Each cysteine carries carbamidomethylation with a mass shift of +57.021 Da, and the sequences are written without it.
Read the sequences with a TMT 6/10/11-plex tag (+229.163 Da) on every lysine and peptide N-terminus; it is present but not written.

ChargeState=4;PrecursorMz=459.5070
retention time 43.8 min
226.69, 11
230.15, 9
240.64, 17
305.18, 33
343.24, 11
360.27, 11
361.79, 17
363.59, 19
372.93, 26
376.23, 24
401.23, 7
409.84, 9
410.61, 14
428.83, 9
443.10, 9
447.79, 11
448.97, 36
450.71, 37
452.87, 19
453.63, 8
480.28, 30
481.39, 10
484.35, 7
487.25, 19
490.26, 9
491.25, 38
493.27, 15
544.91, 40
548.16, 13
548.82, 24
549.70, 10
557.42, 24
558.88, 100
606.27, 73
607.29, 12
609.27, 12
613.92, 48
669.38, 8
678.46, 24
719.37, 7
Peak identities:
376.23 → y1
491.25 → y2
606.27 → y3
719.37 → y4
360.27 → y4(2+)
428.83 → y5(2+)
493.27 → y6(2+)
557.42 → y7(2+)
613.92 → y8(2+)
678.46 → y9(2+)
452.87 → y9(3+)
343.24 → b1
480.28 → b2
240.64 → b2(2+)
609.27 → b3
305.18 → b3(2+)
361.79 → b4(2+)
490.26 → b6(2+)
558.88 → b7(2+)
448.97 → b9(3+)
484.35 → y6-H2O(2+)
669.38 → y9-H2O(2+)
481.39 → b2 13C
607.29 → y3 13C
Top hit: IHELQEHIDDK
How sure: almost certain, 99%
Runners-up: nothing close
Monoisotopic mass: 1833.9991 Da; Explained intensity: 69%; Species: Homo sapiens; Neutral mass: 1833.999 Da; Residues whose order the peaks leave open: none

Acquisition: Material from Homo sapiens was analysed. Recorded for this sample: run type: fraction series; strain: Jurkat; material: cells; health: T-cell acute lymphoblastic leukemia cell line; time: 4 hours; tmt channels: vehicle (DMSO) x3, ALV1 1 µM, ALV2 1 µM; fraction: 5. Digestion enzyme: trypsin. Instrument: Orbitrap Fusion Lumos, CID. Low-resolution MS/MS; allow 0.5 m/z on fragment masses.